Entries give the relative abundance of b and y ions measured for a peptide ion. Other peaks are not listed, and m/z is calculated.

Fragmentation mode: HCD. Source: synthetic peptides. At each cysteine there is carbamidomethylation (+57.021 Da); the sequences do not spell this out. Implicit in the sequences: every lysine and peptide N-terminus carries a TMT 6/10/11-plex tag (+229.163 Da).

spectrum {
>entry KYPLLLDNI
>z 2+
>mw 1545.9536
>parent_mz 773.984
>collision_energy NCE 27
| Product m/z | RelativeIntensity | label |
| ----- | ----- | ----- |
| 246.145 | 0.060 | y_2 |
| 361.172 | 0.030 | y_3 |
| 474.256 | 0.030 | y_4 |
| 480.818 | 0.170 | b_4^2 |
| 537.360 | 0.350 | b_5^2 |
| 587.340 | 0.020 | y_5 |
| 587.428 | 0.080 | b_1 |
| 593.902 | 0.440 | b_6^2 |
| 651.415 | 1.000 | b_7^2 |
| 708.437 | 0.500 | b_8^2 |
| 750.491 | 0.120 | b_2 |
| 797.477 | 0.070 | y_7 |
| 960.628 | 0.040 | b_4 |
| 1073.712 | 0.060 | b_5 |
| 1186.796 | 0.070 | b_6 |
| 1301.823 | 0.040 | b_7 |
}

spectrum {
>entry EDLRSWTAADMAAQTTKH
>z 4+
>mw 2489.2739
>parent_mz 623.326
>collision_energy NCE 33
| Product m/z | RelativeIntensity | label |
| ----- | ----- | ----- |
| 156.077 | 0.590 | y_1 |
| 257.171 | 0.050 | y_2^2 |
| 307.695 | 0.080 | y_3^2 |
| 358.219 | 0.130 | y_4^2 |
| 359.213 | 0.040 | b_1 |
| 372.216 | 0.030 | b_4^2 |
| 422.248 | 0.030 | y_5^2 |
| 457.766 | 0.060 | y_6^2 |
| 474.240 | 0.550 | b_2 |
| 493.285 | 0.040 | y_7^2 |
| 513.335 | 0.210 | y_2 |
| 558.805 | 0.020 | y_8^2 |
| 559.296 | 0.070 | b_7^2 |
| 587.324 | 0.020 | b_3 |
| 594.814 | 0.070 | b_8^2 |
| 614.382 | 0.230 | y_3 |
| 616.319 | 0.020 | y_9^2 |
| 630.333 | 0.070 | b_9^2 |
| 651.837 | 0.030 | y_10^2 |
| 673.021 | 0.180 | y_16^3 |
| 687.356 | 0.030 | y_11^2 |
| 687.846 | 1.000 | b_10^2 |
| 715.430 | 0.320 | y_4 |
| 753.366 | 0.440 | b_11^2 |
| 779.075 | 0.200 | b_17^3 |
| 788.885 | 0.560 | b_12^2 |
| 824.404 | 0.310 | b_13^2 |
| 843.489 | 0.080 | y_5 |
| 888.433 | 0.080 | b_14^2 |
| 914.526 | 0.060 | y_6 |
}

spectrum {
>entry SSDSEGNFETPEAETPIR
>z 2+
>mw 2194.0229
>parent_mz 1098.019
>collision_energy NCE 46
| Product m/z | RelativeIntensity | label |
| ----- | ----- | ----- |
| 175.119 | 0.680 | y_1 |
| 288.203 | 0.040 | y_2 |
| 317.202 | 0.290 | b_1 |
| 385.256 | 0.290 | y_3 |
| 404.234 | 0.160 | b_2 |
| 486.303 | 0.300 | y_4 |
| 519.261 | 1.000 | b_3 |
| 606.293 | 0.190 | b_4 |
| 615.346 | 0.030 | y_5 |
| 686.383 | 0.200 | y_6 |
| 735.336 | 0.260 | b_5 |
| 792.357 | 0.200 | b_6 |
| 906.400 | 0.370 | b_7 |
| 912.479 | 0.110 | y_8 |
| 1013.526 | 0.060 | y_9 |
| 1053.469 | 0.090 | b_8 |
| 1182.511 | 0.060 | b_9 |
}

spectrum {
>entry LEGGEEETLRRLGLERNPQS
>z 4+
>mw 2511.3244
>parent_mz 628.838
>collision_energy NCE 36
| Product m/z | RelativeIntensity | label |
| ----- | ----- | ----- |
| 331.161 | 0.333 | y_3 |
| 343.254 | 0.167 | b_1 |
| 472.297 | 0.333 | b_2 |
| 513.962 | 0.500 | y_13^3 |
| 529.318 | 0.333 | b_3 |
| 556.976 | 1.000 | y_14^3 |
| 557.307 | 1.000 | b_13^3 |
| 585.323 | 0.167 | y_10^2 |
| 586.340 | 0.667 | b_4 |
| 599.990 | 0.833 | y_15^3 |
| 601.305 | 0.167 | y_5 |
| 681.019 | 0.167 | y_18^3 |
| 715.382 | 0.833 | b_5 |
| 724.033 | 0.167 | y_19^3 |
| 760.415 | 0.167 | b_18^3 |
| 844.425 | 0.333 | b_6 |
}

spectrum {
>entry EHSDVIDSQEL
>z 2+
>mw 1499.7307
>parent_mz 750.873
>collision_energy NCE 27
| Product m/z | RelativeIntensity | label |
| ----- | ----- | ----- |
| 132.102 | 0.020 | y_1 |
| 261.145 | 0.040 | y_2 |
| 359.213 | 0.010 | b_1 |
| 389.203 | 0.050 | y_3 |
| 399.203 | 0.170 | b_5^2 |
| 455.745 | 0.090 | b_6^2 |
| 476.235 | 0.030 | y_4 |
| 496.272 | 0.040 | b_2 |
| 513.259 | 0.350 | b_7^2 |
| 556.775 | 0.170 | b_8^2 |
| 583.304 | 0.020 | b_3 |
| 591.262 | 0.030 | y_5 |
| 620.804 | 0.440 | b_9^2 |
| 685.325 | 1.000 | b_10^2 |
| 698.331 | 0.090 | b_4 |
| 704.346 | 0.030 | y_6 |
| 797.399 | 0.230 | b_5 |
| 910.483 | 0.340 | b_6 |
| 1025.510 | 0.240 | b_7 |
| 1112.542 | 0.100 | b_8 |
| 1240.601 | 0.070 | b_9 |
}

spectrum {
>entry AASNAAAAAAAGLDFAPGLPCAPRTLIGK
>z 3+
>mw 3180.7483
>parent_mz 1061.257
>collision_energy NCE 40
| Product m/z | RelativeIntensity | label |
| ----- | ----- | ----- |
| 301.207 | 0.680 | b_1 |
| 372.244 | 0.370 | b_2 |
| 376.276 | 0.420 | y_1 |
| 433.297 | 0.270 | y_2 |
| 459.276 | 0.300 | b_3 |
| 507.337 | 0.050 | y_7^2 |
| 546.381 | 0.110 | y_3 |
| 573.319 | 0.630 | b_4 |
| 644.357 | 0.940 | b_5 |
| 659.465 | 0.120 | y_4 |
| 671.397 | 0.460 | y_10^2 |
| 715.394 | 0.900 | b_6 |
| 760.513 | 0.110 | y_5 |
| 786.431 | 1.000 | b_7 |
| 804.977 | 0.770 | y_13^2 |
| 840.495 | 0.210 | y_14^2 |
| 857.468 | 0.870 | b_8 |
| 914.029 | 0.350 | y_15^2 |
| 928.505 | 0.640 | b_9 |
| 971.543 | 0.060 | y_16^2 |
| 999.542 | 0.470 | b_10 |
| 1013.667 | 0.220 | y_7 |
| 1056.595 | 0.100 | y_18^2 |
| 1070.579 | 0.210 | b_11 |
| 1092.114 | 0.100 | y_19^2 |
| 1127.601 | 0.240 | b_12 |
| 1163.151 | 0.080 | y_21^2 |
| 1240.685 | 0.070 | b_13 |
| 1341.787 | 0.740 | y_10 |
| 1355.712 | 0.210 | b_14 |
| 1454.871 | 0.120 | y_11 |
| 1511.893 | 0.160 | y_12 |
| 1608.946 | 0.630 | y_13 |
| 1679.983 | 0.070 | y_14 |
}

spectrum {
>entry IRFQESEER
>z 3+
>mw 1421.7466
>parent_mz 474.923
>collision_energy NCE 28
| Product m/z | RelativeIntensity | label |
| ----- | ----- | ----- |
| 175.119 | 0.430 | y_1 |
| 250.181 | 0.080 | b_2^2 |
| 260.622 | 0.010 | y_4^2 |
| 304.162 | 1.000 | y_2 |
| 323.716 | 0.030 | b_3^2 |
| 343.254 | 0.010 | b_1 |
| 387.745 | 0.030 | b_4^2 |
| 433.204 | 0.020 | y_3 |
| 452.266 | 0.070 | b_5^2 |
| 495.782 | 0.030 | b_6^2 |
| 520.236 | 0.050 | y_4 |
| 560.303 | 0.420 | b_7^2 |
| 624.825 | 0.170 | b_8^2 |
| 646.424 | 0.010 | b_3 |
| 649.279 | 0.020 | y_5 |
}

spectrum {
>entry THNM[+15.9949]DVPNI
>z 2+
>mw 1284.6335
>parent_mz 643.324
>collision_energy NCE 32
| Product m/z | RelativeIntensity | label |
| ----- | ----- | ----- |
| 246.145 | 0.160 | y_2 |
| 343.198 | 1.000 | y_3 |
| 365.181 | 0.100 | b_4^2 |
| 422.695 | 0.900 | b_5^2 |
| 442.266 | 0.020 | y_4 |
| 468.277 | 0.060 | b_2 |
| 472.229 | 0.440 | b_6^2 |
| 520.755 | 0.050 | b_7^2 |
| 577.777 | 0.050 | b_8^2 |
| 582.320 | 0.040 | b_3 |
| 729.355 | 0.030 | b_4 |
| 844.382 | 0.540 | b_5 |
| 943.451 | 0.670 | b_6 |
}